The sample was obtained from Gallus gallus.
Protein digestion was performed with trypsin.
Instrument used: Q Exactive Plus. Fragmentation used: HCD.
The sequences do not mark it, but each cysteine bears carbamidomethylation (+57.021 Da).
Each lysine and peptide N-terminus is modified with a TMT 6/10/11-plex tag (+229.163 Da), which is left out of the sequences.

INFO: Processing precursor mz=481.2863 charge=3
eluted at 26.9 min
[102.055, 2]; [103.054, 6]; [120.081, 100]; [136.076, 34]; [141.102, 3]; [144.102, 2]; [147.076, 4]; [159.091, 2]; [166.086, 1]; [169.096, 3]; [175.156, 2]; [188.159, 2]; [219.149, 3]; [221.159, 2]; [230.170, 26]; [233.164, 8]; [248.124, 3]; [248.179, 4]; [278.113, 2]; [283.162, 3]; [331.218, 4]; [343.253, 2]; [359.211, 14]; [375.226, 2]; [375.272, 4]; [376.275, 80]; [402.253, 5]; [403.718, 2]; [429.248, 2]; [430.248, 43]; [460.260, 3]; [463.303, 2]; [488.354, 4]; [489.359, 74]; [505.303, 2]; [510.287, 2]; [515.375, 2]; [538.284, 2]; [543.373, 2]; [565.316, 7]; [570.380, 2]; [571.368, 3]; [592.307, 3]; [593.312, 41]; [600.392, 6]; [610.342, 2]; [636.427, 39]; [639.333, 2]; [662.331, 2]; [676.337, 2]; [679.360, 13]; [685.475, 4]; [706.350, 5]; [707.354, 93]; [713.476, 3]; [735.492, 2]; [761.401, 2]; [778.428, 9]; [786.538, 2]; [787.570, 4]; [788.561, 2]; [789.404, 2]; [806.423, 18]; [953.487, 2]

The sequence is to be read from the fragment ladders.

With m/z 481.2863 and charge 3+, the precursor has a neutral mass of 1440.837 Da.

Take water plus a proton (19.018) as the start and read the y series from the C-terminus:
y1 376.275: +357.257 = K(+229.16)
y2 489.359: +113.084 = L/I
y3 636.427: +147.068 = F
y4 735.492: +99.065 = V
Interval from the last y ion to the full peptide (MH+): 706.35 = residues not identified by this step

Series: b; read from: N-terminus; start: a proton (1.007):
b1 359.211: +358.204 = E with the terminal +229.16
b2 430.248: +71.037 = A
b3 593.312: +163.064 = Y
b4 707.354: +114.042 = N
b5 806.423: +99.069 = V
b6 953.487: +147.064 = F
Last b ion to MH+ minus water: 470.35 = a gap (could be K(+229.16) + L/I, in either order)

Match = EAYNVFLK, mass (calc.) = 1440.838 Da. The mass differences alone cannot distinguish L from I.

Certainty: 99%
Interpreted peaks: 102.055 imm. E, 120.081 imm. F, 136.076 imm. Y, 230.170 intact tag, 278.113 int(YN), 331.218 a1, 359.211 b1, 376.275 y1, 402.253 a2, 430.248 b2, 489.359 y2, 565.316 a3, 593.312 b3, 636.427 y3, 679.360 a4, 707.354 b4, 735.492 y4, 778.428 a5, 806.423 b5, 953.487 b6